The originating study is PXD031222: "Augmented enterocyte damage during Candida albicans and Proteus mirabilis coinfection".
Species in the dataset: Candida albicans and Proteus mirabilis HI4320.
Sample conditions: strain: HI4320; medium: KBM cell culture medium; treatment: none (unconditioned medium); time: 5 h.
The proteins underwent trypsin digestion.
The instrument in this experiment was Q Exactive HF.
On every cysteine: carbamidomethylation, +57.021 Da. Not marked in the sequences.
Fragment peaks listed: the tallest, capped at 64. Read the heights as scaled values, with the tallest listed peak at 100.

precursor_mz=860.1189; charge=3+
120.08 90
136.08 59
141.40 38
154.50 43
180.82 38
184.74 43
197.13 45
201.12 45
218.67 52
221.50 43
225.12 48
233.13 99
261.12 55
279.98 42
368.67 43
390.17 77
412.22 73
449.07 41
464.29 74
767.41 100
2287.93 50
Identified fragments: 464.29 (y4), 412.22 (b4), 767.41 (b7), 201.12 (y2-NH3), 390.17 (int. PYE), 120.08 (F immonium), 136.08 (Y immonium)
Suggested sequence: IPSNIQNLLELDPYEFEVFVAK
How sure: 60%
Runners-up: anything else (40%)
Observed mass: 2577.335 Da